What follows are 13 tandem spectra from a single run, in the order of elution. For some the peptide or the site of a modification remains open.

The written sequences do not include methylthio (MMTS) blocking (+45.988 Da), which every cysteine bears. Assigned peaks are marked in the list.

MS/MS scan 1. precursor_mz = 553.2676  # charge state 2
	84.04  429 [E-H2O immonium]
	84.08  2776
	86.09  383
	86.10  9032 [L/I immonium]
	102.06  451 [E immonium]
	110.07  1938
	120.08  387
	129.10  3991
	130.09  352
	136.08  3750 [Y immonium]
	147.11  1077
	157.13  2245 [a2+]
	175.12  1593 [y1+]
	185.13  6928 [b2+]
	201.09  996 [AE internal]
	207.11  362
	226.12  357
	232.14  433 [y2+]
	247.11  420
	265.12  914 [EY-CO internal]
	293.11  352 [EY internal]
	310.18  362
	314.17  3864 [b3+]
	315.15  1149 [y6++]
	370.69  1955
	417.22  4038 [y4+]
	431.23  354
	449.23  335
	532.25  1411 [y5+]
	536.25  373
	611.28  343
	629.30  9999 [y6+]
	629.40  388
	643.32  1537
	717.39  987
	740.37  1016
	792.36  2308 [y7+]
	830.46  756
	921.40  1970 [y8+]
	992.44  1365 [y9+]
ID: IAEYPN(deam)GQGR
Assignment confidence: firm
Chemical formula: C47H72N14O17
Precursor error: +0.6 ppm
Protein: Uncharacterized protein YMR160W (YMR160W, Q03823)
Species: Saccharomyces cerevisiae
Neutral mass: 1104.521 Da

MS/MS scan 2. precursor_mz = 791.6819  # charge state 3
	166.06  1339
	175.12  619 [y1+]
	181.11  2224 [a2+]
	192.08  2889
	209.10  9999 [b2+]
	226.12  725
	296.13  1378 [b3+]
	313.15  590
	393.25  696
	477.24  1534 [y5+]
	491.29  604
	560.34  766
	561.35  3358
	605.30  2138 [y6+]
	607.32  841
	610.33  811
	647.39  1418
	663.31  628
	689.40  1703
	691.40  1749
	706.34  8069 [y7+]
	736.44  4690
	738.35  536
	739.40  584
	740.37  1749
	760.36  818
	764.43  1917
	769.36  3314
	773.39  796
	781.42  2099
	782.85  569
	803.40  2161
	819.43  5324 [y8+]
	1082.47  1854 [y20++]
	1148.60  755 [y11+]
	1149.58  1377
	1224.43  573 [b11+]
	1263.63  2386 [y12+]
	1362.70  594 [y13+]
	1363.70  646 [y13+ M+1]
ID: AHSCNNSSYVDSNKITQGSGTR isolated at M+1
Assignment confidence: good
Chemical formula: C93H150N32O37S2
Protein: Non-classical export protein 2 (NCE102, Q12207)
Species: Saccharomyces cerevisiae
Neutral mass: 2372.024 Da (M+1 peak)

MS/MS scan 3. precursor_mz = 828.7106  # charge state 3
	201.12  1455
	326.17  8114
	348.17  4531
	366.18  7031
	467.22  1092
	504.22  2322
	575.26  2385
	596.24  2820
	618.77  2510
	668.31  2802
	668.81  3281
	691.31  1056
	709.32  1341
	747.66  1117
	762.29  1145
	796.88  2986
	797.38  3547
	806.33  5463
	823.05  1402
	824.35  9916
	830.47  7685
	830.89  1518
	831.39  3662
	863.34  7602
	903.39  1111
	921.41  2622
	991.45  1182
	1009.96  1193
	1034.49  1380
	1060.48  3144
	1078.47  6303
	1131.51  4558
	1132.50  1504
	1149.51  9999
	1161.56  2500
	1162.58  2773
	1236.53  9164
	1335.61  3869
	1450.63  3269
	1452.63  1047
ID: unidentified
Neutral mass: 2483.110 Da

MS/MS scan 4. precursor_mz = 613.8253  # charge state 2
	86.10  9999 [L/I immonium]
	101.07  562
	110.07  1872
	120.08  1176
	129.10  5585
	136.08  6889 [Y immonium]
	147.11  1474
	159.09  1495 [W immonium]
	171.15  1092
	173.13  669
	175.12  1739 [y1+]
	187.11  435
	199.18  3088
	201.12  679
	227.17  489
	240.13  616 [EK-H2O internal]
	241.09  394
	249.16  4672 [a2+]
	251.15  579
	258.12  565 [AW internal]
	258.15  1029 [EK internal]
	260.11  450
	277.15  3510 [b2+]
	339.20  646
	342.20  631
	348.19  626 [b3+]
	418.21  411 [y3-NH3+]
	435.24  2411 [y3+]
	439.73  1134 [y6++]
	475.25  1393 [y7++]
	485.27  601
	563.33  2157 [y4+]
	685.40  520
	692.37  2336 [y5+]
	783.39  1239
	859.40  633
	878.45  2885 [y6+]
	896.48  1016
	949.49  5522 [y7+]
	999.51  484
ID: LYAWEKPYR isolated at M+1
Assignment confidence: firm
Chemical formula: C60H84N14O14
Protein: Metal resistance protein YCF1 (YCF1, P39109)
Species: Saccharomyces cerevisiae
Neutral mass: 1225.636 Da (M+1 peak)

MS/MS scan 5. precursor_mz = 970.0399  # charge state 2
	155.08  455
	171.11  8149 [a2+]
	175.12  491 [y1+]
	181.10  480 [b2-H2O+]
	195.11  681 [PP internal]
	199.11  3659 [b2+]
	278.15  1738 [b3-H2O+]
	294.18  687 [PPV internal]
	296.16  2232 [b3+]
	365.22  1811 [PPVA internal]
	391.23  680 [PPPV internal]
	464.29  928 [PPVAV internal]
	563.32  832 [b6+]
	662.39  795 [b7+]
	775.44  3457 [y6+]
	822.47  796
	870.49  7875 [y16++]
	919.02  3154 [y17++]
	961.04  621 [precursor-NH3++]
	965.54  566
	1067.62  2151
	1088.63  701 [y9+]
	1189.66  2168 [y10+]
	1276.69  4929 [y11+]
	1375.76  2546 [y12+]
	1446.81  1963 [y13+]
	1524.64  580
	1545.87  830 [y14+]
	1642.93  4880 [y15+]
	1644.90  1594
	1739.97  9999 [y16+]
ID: TPPPVAVSTANKPIYINR isolated at M+1
Assignment confidence: good
Chemical formula: C88H144N24O25
Protein: Protein ECM21 (ECM21, P38167)
Species: Saccharomyces cerevisiae
Neutral mass: 1938.065 Da (M+1 peak)

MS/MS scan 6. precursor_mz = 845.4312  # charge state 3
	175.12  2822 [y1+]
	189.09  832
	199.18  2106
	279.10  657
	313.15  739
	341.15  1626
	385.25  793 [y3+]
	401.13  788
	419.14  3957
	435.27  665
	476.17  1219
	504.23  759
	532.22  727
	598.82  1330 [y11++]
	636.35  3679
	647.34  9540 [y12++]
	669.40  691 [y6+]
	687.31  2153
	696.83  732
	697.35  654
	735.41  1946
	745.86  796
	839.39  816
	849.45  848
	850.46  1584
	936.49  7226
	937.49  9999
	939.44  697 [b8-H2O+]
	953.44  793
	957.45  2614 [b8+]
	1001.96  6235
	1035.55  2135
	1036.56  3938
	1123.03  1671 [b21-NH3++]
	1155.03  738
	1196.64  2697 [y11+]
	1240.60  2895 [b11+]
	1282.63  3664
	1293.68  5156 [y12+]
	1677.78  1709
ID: NKEDIDELPSVPPSEVDQGVLPR isolated at M+1
Assignment confidence: good
Chemical formula: C109H177N29O40
Protein: DNA polymerase alpha catalytic subunit A (POL1, P13382)
Species: Saccharomyces cerevisiae
Neutral mass: 2533.272 Da (M+1 peak)

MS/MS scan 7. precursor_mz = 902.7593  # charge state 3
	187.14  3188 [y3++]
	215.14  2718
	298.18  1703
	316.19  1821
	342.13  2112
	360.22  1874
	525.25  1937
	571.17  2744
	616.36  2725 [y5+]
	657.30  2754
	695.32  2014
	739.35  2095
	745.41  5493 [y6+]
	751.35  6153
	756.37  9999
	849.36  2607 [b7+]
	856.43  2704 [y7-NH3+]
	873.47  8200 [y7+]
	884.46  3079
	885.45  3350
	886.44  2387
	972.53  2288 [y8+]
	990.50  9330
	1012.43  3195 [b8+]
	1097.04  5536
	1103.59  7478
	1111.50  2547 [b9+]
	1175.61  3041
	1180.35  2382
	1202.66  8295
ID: KDENQFSYVDSSMTTVQENELLK isolated at M+1
Assignment confidence: good
Chemical formula: C115H181N29O44S
Protein: A1 cistron-splicing factor AAR2 (AAR2, P32357)
Species: Saccharomyces cerevisiae
Neutral mass: 2705.256 Da (M+1 peak)

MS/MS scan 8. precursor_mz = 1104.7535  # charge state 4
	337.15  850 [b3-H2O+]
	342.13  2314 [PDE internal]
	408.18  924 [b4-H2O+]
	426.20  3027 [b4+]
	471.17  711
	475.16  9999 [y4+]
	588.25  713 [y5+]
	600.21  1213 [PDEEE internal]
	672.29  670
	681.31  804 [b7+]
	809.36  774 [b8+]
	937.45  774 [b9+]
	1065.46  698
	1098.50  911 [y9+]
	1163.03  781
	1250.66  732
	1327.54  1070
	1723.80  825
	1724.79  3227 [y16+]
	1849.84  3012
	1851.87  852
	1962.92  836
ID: EQPAPSAQQQENEDEALIIPDEEEPTATGAQPHLYIPDED isolated at M+1
Assignment confidence: tentative
Next best: EQPAPSAQQQEN(deam)EDEALIIPDEEEPTATGAQPHLYIPDED (speculative)
Deamidation and a 13C precursor both add about 1 Da.
Neutral mass: 4414.985 Da (M+1 peak)

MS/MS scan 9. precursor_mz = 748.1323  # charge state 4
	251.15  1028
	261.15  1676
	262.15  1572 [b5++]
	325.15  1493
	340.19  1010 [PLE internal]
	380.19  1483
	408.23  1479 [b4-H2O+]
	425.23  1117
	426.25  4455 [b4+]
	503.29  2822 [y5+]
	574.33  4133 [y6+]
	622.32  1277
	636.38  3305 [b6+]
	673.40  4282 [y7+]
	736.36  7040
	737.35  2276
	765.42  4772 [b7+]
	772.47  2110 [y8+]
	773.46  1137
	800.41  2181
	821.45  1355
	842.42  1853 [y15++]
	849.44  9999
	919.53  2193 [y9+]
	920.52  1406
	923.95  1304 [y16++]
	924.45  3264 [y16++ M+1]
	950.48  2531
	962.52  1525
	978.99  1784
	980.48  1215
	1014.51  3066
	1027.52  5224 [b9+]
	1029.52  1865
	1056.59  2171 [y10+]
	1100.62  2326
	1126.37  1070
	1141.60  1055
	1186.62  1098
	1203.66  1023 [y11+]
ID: RAPTPLEFDIYNNDHFHFVVAGASLR isolated at M+3
Assignment confidence: firm
Chemical formula: C137H200N38O38
Protein: Ubiquitin-activating enzyme E1 1 (UBA1, P22515)
Species: Saccharomyces cerevisiae
Neutral mass: 2988.500 Da (M+3 peak)

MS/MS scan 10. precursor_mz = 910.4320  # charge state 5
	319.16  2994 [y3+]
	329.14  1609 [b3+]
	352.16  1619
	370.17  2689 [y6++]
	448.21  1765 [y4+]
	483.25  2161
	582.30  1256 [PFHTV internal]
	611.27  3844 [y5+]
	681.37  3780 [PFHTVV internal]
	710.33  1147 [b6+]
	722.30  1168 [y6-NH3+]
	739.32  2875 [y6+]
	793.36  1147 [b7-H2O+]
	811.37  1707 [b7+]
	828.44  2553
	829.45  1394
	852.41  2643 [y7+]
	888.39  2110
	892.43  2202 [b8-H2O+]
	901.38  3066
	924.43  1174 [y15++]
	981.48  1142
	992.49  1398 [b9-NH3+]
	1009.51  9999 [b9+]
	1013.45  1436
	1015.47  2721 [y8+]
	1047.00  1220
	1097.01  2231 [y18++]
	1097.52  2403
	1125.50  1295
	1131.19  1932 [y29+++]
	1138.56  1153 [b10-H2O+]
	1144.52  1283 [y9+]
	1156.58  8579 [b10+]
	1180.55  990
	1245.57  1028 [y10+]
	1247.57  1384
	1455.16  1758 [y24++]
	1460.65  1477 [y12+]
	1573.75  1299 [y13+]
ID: DNVPFHTVVFPGSQLGTEENWTMLHHLNTTEYLQYEN(deam)GK isolated at M+1
Assignment confidence: good
Chemical formula: C204H296N52O65S
Protein: Methionine--tRNA ligase, cytoplasmic (MES1, P00958)
Species: Saccharomyces cerevisiae
Neutral mass: 4547.124 Da (M+1 peak)

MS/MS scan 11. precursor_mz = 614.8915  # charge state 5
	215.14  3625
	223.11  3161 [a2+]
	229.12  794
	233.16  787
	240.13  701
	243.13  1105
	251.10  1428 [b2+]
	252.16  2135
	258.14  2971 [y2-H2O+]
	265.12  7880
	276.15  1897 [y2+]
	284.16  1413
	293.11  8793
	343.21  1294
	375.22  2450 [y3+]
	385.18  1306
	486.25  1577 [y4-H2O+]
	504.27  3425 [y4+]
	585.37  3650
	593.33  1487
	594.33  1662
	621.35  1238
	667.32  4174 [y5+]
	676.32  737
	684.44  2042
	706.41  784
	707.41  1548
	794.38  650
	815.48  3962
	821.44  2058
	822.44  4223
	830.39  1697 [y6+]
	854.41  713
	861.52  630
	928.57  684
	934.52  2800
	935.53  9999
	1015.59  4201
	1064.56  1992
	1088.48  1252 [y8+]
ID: YSNGLEAHEHSIFVHFLEEYYEVEK isolated at M+1
Assignment confidence: fair
Next best: YSN(deam)GLEAHEHSIFVHFLEEYYEVEK (speculative)
Deamidation and a 13C precursor both add about 1 Da.
Protein: Acetyl-CoA carboxylase (ACC1, Q00955)
Species: Saccharomyces cerevisiae
Neutral mass: 3069.421 Da (M+1 peak)

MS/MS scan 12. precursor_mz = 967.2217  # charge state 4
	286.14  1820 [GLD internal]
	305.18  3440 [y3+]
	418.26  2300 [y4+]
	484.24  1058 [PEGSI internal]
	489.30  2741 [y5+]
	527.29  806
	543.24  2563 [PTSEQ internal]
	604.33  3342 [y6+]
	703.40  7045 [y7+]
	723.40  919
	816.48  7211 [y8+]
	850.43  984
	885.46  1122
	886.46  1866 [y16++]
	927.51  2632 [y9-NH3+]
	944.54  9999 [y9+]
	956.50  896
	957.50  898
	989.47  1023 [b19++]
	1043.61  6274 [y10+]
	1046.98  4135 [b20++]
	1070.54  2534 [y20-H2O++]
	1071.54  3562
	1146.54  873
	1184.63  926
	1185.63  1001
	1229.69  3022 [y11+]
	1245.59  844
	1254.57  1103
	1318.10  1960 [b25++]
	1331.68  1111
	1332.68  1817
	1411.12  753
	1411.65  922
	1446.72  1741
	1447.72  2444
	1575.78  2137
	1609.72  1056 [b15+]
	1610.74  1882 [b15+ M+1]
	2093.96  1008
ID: APEGSIFVLHSCAHNPTGLDPTSEQWVQIVDAIASK isolated at M+2
Assignment confidence: good
Chemical formula: C170H263N45O54S2
Protein: Aspartate aminotransferase, cytoplasmic (AAT2, P23542)
Species: Saccharomyces cerevisiae
Neutral mass: 3864.858 Da (M+2 peak)

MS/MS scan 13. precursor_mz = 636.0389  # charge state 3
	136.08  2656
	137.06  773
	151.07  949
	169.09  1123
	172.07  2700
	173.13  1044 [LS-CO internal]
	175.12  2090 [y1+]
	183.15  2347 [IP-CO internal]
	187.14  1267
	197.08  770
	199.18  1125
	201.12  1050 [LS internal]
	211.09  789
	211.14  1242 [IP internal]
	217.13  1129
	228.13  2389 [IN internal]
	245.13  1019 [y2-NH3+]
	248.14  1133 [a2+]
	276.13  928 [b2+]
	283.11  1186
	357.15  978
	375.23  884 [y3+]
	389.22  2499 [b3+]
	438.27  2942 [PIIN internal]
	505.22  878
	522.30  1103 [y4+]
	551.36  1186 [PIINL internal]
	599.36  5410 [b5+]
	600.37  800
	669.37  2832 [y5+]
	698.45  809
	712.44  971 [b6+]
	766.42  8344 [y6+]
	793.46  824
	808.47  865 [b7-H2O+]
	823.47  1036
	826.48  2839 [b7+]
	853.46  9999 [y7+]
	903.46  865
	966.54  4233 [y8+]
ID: QFIPIINLLSPFFISR isolated at M+1
Assignment confidence: firm
Chemical formula: C94H145N21O21
Protein: Uncharacterized protein YMR160W (YMR160W, Q03823)
Species: Saccharomyces cerevisiae
Neutral mass: 1905.095 Da (M+1 peak)

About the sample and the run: This sample is of Saccharomyces cerevisiae origin. Conditions of this sample: material: whole cell lysate, affinity pulldown eluate; medium: YPD; time: mid-exponential phase. Proteolysis was carried out with trypsin. Data acquired on Q Exactive.